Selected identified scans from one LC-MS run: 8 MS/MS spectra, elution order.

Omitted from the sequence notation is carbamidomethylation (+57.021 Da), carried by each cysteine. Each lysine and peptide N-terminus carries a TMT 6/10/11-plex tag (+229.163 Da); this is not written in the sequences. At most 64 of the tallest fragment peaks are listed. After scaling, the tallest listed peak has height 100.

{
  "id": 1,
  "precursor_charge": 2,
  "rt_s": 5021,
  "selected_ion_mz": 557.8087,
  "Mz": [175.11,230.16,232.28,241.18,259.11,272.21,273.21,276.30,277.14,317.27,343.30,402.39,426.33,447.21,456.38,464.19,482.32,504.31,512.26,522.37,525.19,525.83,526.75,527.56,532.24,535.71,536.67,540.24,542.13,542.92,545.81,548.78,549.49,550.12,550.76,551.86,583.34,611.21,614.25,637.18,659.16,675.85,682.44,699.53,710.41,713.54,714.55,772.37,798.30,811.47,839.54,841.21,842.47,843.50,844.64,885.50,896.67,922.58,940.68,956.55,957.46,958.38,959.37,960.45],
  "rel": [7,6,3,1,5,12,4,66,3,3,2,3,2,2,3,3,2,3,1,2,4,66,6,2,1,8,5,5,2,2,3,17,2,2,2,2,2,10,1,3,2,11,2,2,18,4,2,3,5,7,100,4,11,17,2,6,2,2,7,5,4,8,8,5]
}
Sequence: SFFVETR (confidence 98%)
Identified fragments:
839.54	b5+
276.30	y2+
710.41	b4+
548.78	p-H2O++
611.21	b3+
175.11	y1+
940.68	b6+
811.47	a5+
798.30	y6+
259.11	y2-NH3+
464.19	b2+
317.27	b1+
504.31	y4+

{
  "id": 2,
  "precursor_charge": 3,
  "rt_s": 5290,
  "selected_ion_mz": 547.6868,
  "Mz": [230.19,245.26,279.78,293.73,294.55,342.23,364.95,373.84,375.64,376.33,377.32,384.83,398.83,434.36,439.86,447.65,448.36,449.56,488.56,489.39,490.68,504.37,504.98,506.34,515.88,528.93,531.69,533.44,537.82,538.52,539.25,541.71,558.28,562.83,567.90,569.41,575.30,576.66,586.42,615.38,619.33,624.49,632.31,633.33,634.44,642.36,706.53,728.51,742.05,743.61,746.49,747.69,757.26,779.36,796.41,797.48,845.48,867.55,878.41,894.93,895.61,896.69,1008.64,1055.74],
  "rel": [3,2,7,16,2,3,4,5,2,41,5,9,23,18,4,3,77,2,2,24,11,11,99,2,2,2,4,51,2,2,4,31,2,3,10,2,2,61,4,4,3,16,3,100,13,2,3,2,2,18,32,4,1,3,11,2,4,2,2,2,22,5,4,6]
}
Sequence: RAEPLVLGSLK (confidence 99%)
Identified fragments:
633.33	y4+ or b10++
504.98	b7++
448.36	b6++
576.66	b9++ or y3+
533.44	b8++
376.33	y1+
746.49	y5+
541.71	p-H2O+++
489.39	y2+
398.83	b5++
895.61	b6+
293.73	b3++
624.49	b10-H2O++
796.41	b5+
567.90	b9-H2O++
1055.74	y8+
896.69	b6+ 13C
373.84	y5++
377.32	y1+ 13C
845.48	y6+
586.42	b3+
1008.64	b7+
615.38	y4-H2O+
342.23	b4++
797.48	b5+ 13C

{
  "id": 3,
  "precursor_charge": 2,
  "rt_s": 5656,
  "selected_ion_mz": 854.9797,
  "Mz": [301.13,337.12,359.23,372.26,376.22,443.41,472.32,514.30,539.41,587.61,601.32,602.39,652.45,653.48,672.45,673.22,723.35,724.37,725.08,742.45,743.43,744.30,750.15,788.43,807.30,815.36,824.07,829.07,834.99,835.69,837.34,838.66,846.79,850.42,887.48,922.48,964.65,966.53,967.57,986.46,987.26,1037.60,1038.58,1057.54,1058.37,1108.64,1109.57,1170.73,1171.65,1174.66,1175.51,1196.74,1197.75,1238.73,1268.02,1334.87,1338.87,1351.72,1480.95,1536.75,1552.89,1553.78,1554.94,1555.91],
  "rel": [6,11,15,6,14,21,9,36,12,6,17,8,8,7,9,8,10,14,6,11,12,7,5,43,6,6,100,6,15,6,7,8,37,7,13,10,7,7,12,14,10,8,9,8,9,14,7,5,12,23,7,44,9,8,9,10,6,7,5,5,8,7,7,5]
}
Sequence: ELEAANEALYK (confidence 99%)
Identified fragments:
846.79	p-NH3++
601.32	b3+
359.23	b1+
376.22	y1+
986.46	b7+
1108.64	y8+
539.41	y2+
743.43	b5+
723.35	y4+
672.45	b4+
472.32	b2+
652.45	y3+
1057.54	b8+
1037.60	y7+
602.39	b3+ 13C
966.53	y6+
1109.57	y8+ 13C
744.30	b5+ 13C
1170.73	b9+

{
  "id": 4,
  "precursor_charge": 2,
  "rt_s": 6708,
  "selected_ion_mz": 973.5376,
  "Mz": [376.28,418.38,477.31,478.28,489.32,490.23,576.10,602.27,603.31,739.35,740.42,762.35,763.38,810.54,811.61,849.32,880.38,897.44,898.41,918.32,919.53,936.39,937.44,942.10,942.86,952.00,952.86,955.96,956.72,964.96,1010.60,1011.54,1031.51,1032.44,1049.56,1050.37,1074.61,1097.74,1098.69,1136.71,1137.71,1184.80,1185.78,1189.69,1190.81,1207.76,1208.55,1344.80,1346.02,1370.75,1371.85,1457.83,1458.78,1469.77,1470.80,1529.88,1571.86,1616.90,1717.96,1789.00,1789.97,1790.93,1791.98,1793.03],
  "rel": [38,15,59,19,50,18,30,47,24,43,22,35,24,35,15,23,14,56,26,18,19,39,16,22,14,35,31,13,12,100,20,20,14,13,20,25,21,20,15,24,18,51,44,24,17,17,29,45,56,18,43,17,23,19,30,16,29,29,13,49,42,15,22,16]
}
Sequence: TSALCSSLSAYVTK (confidence 99%)
Identified fragments:
964.96	p-H2O++
477.31	y2+
897.44	y6+
1184.80	y9+
489.32	b3+
602.27	b4+
1344.80	y10+
1185.78	y9+ 13C
739.35	y4+
936.39	b7+
376.28	y1+
810.54	y5+
762.35	b5+
898.41	y6+ 13C
1136.71	b9+
1189.69	b10-H2O+
603.31	b4+ 13C
849.32	b6+
740.42	y4+ 13C
1097.74	y8+
1049.56	b8+
1010.60	y7+
1469.77	b12+
478.28	y2+ 13C
1370.75	b11+
490.23	b3+ 13C
1137.71	b9+ 13C
918.32	b7-H2O+
1457.83	y11+
1190.81	b10-H2O+ 13C
1207.76	b10+
937.44	b7+ 13C
1098.69	y8+ 13C
811.61	y5+ 13C
418.38	b2+
1031.51	b8-H2O+
880.38	y6-NH3+

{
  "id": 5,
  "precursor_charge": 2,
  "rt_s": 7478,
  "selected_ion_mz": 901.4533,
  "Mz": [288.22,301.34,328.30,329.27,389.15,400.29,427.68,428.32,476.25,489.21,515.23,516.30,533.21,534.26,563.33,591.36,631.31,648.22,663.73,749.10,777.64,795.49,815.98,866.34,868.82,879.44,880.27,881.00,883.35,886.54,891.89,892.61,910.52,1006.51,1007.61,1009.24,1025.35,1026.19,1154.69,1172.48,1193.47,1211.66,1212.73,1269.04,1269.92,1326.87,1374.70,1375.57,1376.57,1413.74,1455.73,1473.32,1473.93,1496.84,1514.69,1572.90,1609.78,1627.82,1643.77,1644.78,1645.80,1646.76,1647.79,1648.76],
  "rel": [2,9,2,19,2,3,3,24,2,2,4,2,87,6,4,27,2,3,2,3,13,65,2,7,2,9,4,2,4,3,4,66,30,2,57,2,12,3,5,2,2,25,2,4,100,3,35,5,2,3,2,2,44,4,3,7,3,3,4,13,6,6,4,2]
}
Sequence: VVYWDDFDGSTIR (confidence 99%)
Identified fragments:
1269.92	b8+
533.21	y5+
795.49	y7+
1007.61	b6+
1473.93	y12+
1374.70	y11+
910.52	y8+
591.36	b3+
1211.66	y10+
428.32	b2+
329.27	b1+
777.64	b4+
1025.35	y9+
301.34	a1+
534.26	y5+ 13C
1154.69	b7+
1375.57	y11+ 13C
1496.84	b11-H2O+
563.33	a3+
1326.87	b9+
400.29	a2+
1609.78	b12-H2O+
1627.82	b12+
1514.69	b11+
1413.74	b10+
1026.19	y9+ 13C
1212.73	y10+ 13C
1455.73	y12-H2O+
288.22	y2+

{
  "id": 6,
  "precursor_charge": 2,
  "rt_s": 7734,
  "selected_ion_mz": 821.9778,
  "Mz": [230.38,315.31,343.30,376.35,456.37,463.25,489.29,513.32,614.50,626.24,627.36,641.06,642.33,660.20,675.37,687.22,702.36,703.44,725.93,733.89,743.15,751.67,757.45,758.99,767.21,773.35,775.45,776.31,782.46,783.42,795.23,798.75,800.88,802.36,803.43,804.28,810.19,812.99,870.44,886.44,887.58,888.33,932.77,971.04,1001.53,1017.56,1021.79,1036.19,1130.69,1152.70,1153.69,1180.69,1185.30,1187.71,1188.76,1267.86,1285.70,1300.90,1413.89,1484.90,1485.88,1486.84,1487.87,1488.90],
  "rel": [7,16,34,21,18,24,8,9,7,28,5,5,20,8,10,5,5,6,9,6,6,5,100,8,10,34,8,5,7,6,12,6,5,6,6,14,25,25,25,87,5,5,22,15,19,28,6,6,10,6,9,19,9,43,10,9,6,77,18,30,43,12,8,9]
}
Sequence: IIGEDLFYSK (confidence 99%)
Identified fragments:
757.45	b5+
886.44	y5+
1300.90	y9+
1187.71	y8+
773.35	y4+
343.30	b1+
626.24	y3+
1017.56	b7+
870.44	b6+
812.99	p-H2O++
463.25	y2+
376.35	y1+
642.33	b4+
1180.69	b8+
1001.53	y6+
456.37	b2+
315.31	a1+
1188.76	y8+ 13C
1130.69	y7+
1267.86	b9+
513.32	b3+
614.50	a4+
1152.70	a8+
887.58	y5+ 13C
627.36	y3+ 13C

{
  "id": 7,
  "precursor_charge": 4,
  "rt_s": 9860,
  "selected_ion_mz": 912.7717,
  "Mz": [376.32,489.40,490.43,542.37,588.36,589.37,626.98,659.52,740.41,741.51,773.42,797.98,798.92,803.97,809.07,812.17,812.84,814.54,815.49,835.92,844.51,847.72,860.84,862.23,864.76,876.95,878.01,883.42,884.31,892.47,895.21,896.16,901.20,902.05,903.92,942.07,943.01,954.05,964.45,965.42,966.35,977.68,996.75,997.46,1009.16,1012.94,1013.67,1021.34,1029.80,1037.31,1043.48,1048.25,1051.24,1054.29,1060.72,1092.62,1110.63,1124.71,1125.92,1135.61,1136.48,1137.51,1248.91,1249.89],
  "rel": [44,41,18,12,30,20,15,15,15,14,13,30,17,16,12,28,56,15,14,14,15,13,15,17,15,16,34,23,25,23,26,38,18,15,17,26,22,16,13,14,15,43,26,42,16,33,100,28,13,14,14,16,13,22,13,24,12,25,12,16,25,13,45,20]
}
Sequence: QQAALAAIQQTQLQCAAPISPLADSALAVLK (confidence 90%)
Identified fragments:
812.84	y14++ or b6+
376.32	y1+
977.68	b16++
489.40	y2+
1012.94	b17++
588.36	y3+
996.75	b8+
942.07	b15++
1124.71	b9+
883.42	b7+ or y16++
490.43	y2+ 13C
659.52	y4+

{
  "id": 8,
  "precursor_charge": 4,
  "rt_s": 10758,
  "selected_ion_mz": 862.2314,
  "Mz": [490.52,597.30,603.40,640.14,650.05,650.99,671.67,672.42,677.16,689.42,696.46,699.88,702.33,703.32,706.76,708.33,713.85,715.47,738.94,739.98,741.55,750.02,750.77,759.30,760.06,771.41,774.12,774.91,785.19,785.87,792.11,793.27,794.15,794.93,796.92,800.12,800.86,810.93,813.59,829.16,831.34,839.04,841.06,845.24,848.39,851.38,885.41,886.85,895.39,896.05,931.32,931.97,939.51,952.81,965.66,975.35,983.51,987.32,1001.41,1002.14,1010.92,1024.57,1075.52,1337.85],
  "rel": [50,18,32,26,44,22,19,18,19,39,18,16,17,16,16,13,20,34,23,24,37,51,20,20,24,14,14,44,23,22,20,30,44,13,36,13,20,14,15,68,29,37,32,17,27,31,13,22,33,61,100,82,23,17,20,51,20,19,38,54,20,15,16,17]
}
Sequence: GFQTQTSEGLVVAEIASAEPLGMVVVLNK (confidence 90%)
Identified fragments:
931.32	b16++
829.16	y14++
750.02	y12++
490.52	y2+ or b7++
650.05	y10++
839.04	b14++
895.39	b15++
603.40	y3+
965.66	b17-H2O++
702.33	y4+
885.41	y15++

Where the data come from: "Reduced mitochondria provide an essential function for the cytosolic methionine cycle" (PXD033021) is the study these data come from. organism=Paratrimastix pyriformis. Experimental condition: material: cells; tmt channels: differential centrifugation subcellular fractions (LOPIT). Protein digestion was performed with trypsin. Instrument used: Orbitrap Fusion. Fragmentation used: CID. Fragment m/z values are accurate only to about 0.5.